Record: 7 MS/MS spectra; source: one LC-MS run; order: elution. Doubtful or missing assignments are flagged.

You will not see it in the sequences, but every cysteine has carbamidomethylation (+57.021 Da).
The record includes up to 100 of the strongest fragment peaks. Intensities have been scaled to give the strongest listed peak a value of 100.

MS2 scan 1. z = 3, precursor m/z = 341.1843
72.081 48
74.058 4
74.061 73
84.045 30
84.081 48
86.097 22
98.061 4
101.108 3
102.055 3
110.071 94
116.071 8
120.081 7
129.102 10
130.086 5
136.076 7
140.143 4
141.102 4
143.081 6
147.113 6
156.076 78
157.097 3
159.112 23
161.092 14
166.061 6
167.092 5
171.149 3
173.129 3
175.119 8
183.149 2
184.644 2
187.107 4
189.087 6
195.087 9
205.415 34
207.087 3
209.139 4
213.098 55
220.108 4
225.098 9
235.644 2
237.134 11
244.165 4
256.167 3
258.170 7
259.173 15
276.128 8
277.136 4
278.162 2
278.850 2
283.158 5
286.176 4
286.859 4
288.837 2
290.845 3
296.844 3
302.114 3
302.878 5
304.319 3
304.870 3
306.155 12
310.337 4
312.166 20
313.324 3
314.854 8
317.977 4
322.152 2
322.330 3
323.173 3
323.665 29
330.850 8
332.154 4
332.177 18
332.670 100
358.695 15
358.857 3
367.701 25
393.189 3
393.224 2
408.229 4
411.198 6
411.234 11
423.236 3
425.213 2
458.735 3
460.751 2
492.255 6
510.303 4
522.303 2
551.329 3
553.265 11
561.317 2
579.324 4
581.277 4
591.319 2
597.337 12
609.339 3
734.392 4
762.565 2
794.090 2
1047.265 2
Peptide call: TSVHSVVVGH
Probability: 99%
Alternative assignments: nothing close
Mods: none
Calculated mass: 1020.5352 Da
Precursor mass error: -4.1 ppm
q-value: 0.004
Specificity: one end was not made by the enzyme
Marked peaks: 110.07: imm(H), 156.08: y1, 74.06: a1, 213.10: y2, 72.08: imm(V), 367.70: y7(2+), 159.11: SV-CO internal, 312.17: y3, 358.70: y7-H2O(2+), 161.09: a2, 597.34: y6, 411.23: y4, 237.13: VH internal, 129.10: VG-CO internal, 225.10: HS internal, 195.09: y2-H2O, 189.09: b2, 411.20: SVHS internal, 579.32: y6-H2O, 408.23: y8-H2O(2+), 209.14: VH-CO internal, 187.11: SV internal, 286.18: SVV internal, 734.39: y7, 510.30: y5, 256.17: VVG internal, 207.09: HS-H2O internal, 157.10: VG internal, 423.24: VHSV internal, 425.21: b4, 460.75: y9(2+), 393.22: y4-H2O

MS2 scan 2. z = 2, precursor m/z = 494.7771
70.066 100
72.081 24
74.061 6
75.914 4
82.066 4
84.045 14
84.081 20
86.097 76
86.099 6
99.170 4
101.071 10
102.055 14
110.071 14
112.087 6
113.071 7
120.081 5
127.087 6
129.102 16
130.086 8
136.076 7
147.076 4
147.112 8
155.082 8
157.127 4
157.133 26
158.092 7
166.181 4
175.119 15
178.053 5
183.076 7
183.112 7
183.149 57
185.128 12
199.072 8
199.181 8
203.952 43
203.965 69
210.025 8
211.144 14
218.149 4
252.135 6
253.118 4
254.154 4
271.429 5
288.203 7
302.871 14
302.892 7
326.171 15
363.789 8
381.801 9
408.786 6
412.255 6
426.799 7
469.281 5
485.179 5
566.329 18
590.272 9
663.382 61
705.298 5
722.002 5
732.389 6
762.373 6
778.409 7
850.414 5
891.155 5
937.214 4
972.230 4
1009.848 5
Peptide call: PIDPPGPPAK
Probability: 99%
Alternative assignments: nothing close
Mods: none
Calculated mass: 987.5389 Da
Precursor mass error: +0.7 ppm
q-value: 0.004
Specificity: one end was not made by the enzyme
Marked peaks: 70.07: imm(P), 86.10: imm(L/I), 663.38: y7, 183.15: a2, 84.08: imm(K-NH3), 566.33: y6, 129.10: y1-H2O, 326.17: b3, 211.14: b2, 155.08: PG internal, 147.11: y1, 130.09: y1-NH3, 778.41: y8, 127.09: PG-CO internal, 252.14: PPG internal, 412.26: y4, 469.28: y5, 218.15: y2

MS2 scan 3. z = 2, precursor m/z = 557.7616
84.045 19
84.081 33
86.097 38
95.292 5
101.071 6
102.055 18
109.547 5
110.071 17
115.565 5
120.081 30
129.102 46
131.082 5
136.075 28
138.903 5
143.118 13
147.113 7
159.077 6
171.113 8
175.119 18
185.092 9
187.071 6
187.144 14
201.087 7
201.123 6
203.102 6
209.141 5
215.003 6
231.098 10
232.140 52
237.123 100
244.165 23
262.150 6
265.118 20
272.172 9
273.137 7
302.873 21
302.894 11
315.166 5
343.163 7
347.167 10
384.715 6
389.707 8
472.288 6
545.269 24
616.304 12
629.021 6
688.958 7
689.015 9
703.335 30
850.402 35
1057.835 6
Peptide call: TYFSAPTN[+0.9840]GR
Probability: 99%
Alternative assignments: nothing close
Mods: deamidation on N8
Calculated mass: 1113.5091 Da
Precursor mass error: -0.4 ppm
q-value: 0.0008
Marked peaks: 237.12: a2, 232.14: y2, 850.40: y8, 120.08: imm(F), 703.34: y7, 136.08: imm(Y), 545.27: y5, 265.12: b2, 175.12: y1, 616.30: y6, 347.17: y3, 273.14: y5(2+), 343.16: y7-H2O(2+), 159.08: SA internal, 131.08: SA-CO internal

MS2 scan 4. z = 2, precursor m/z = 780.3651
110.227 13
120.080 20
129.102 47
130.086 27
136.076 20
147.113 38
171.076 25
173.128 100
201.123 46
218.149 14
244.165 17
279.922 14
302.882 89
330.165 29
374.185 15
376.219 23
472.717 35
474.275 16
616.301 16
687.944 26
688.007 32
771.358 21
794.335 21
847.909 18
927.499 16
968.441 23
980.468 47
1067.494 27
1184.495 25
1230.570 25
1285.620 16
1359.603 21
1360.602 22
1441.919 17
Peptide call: SIEYSPQLEDASAK + a sodium ion in place of a proton (+21.982 Da) (site open)
Probability: 90%
Alternative assignments: nothing close
Marked peaks: 173.13: a2, 980.47: y9, 129.10: y1-H2O, 201.12: b2, 147.11: y1, 330.17: b3, 1067.49: y10, 130.09: y1-NH3, 1230.57: y11, 1184.50: b10, 376.22: y4, 1360.60: y12 13C, 1359.60: y12, 771.36: parent-H2O(2+), 136.08: imm(Y), 218.15: y2

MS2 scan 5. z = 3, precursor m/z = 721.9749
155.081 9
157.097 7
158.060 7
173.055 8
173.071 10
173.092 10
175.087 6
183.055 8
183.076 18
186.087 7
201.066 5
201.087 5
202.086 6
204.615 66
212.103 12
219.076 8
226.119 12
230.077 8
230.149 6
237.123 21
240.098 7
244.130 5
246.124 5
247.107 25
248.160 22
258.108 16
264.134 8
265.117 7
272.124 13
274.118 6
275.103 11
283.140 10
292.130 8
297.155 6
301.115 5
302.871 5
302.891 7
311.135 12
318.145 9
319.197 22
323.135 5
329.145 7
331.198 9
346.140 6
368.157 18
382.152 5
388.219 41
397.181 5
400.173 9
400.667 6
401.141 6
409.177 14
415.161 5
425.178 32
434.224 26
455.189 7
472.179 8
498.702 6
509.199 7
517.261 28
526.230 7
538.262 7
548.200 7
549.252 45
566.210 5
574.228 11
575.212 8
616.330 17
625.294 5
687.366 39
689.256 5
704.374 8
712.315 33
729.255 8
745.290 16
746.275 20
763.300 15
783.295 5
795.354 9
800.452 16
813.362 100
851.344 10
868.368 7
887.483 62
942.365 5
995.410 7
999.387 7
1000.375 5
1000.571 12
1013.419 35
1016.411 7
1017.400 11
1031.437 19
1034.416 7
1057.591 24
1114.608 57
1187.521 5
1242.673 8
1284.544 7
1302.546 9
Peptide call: QYANDNGVDGVW[+31.9898]TYDDATK
Probability: 90%
Alternative assignments: nothing close
Mods: dioxidation on W12
Calculated mass: 2162.9029 Da
Precursor mass error: -0.0 ppm
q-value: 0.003
Marked peaks: 813.36: y7, 549.25: y5, 1013.42: y8-H2O, 712.32: y6, 434.22: y4, 319.20: y3, 248.16: y2, 746.28: b7-NH3, 1031.44: y8, 745.29: b7-H2O, 763.30: b7, 272.12: GVD internal, 275.10: b2-NH3, 574.23: b5-H2O, 1302.55: y11, 795.35: y7-H2O, 292.13: b2, 264.13: a2, 575.21: b5-NH3, 1034.42: b10, 1284.54: y11-H2O, 329.15: GVDG internal, 1016.41: b10-H2O, 401.14: NDNG internal, 274.12: b2-H2O, 346.14: b3-NH3, 230.15: y2-H2O, 689.26: b6-NH3, 1187.52: y10, 301.12: AND internal

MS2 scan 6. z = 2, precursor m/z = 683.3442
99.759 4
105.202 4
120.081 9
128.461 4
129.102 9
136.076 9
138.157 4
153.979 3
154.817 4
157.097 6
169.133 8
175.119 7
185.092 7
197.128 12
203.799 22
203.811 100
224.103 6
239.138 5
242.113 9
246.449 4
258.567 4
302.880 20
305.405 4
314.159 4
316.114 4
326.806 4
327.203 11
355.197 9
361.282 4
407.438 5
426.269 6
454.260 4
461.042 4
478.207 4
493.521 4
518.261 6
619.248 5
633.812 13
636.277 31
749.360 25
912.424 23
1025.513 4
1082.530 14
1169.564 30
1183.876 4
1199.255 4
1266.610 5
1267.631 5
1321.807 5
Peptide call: VPSGLYLGTCE[+14.0157]R
Probability: 90%
Alternative assignments: nothing close
Mods: methylation on E11
Calculated mass: 1364.6758 Da
Precursor mass error: -1.5 ppm
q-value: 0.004
Marked peaks: 636.28: y5, 1169.56: y10, 749.36: y6, 912.42: y7, 1082.53: y9, 633.81: y11(2+), 197.13: b2, 355.20: PSGL internal, 242.11: PSG internal, 136.08: imm(Y), 169.13: a2, 175.12: y1, 518.26: PSGLY internal, 224.10: PSG-H2O internal, 1266.61: y11, 619.25: y5-NH3, 1025.51: y8, 478.21: y3

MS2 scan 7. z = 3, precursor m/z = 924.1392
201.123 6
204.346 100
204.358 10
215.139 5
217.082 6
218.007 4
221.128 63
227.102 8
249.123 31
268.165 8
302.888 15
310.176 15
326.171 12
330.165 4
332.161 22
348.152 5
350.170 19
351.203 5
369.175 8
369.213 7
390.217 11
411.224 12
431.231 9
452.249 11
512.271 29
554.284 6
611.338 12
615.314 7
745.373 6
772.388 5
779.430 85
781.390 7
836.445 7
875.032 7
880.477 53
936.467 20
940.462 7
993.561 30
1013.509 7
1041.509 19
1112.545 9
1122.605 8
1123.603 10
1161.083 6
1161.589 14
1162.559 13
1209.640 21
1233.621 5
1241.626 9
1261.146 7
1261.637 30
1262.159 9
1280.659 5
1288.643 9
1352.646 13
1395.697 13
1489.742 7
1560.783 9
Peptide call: TPQVSAELAQSYSSVIPSSGYLPSATK isolated at M+2
Probability: 35%
Alternative assignments: nothing close
Marked peaks: 779.43: y7, 936.47: y18(2+), 390.22: y7(2+), 1112.55: b11, 836.45: y8, 554.28: y11(2+)

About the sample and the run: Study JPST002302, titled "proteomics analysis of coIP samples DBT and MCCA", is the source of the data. The biological source of the sample is Mus musculus. Co-immunoprecipitation proteomics from mouse hearts to examine interaction partners of BCKDH complex component DBT and of MCCA in wild type versus mitolnc-deficient mice. Specific antibody pull-downs are compared with IgG control pull-downs, with three biological replicates per group, each analysed as several runs. Conditions of this sample: treatment: IgG control pull-down. The digesting enzyme was trypsin. Setup: Q Exactive, HCD.